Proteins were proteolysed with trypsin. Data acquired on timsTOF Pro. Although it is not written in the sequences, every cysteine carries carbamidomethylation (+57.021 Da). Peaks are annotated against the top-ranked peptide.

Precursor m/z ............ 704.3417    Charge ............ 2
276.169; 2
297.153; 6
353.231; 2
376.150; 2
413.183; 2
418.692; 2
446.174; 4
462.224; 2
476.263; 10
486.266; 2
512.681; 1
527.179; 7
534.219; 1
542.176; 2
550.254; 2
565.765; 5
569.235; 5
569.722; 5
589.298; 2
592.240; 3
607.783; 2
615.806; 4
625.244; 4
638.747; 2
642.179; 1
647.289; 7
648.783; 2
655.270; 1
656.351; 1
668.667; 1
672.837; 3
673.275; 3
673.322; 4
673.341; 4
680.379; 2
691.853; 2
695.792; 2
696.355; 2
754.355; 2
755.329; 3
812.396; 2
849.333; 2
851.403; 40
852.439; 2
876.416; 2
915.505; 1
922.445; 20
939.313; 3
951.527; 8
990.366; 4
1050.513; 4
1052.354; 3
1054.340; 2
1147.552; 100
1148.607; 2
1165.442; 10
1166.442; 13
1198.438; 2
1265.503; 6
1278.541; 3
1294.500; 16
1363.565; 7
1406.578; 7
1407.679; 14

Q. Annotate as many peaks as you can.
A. y4 476.263, y6 +YD 754.355, y7 +P 851.403, y8 +A 922.445, y9 +Q 1050.513, y10 +P 1147.552, y10-NH3²⁺ 565.765, parent 1407.679, PQA internal 297.153, PYD internal 376.150

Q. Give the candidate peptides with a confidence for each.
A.
  IM(+15.99)PQAPYDGLMR	99%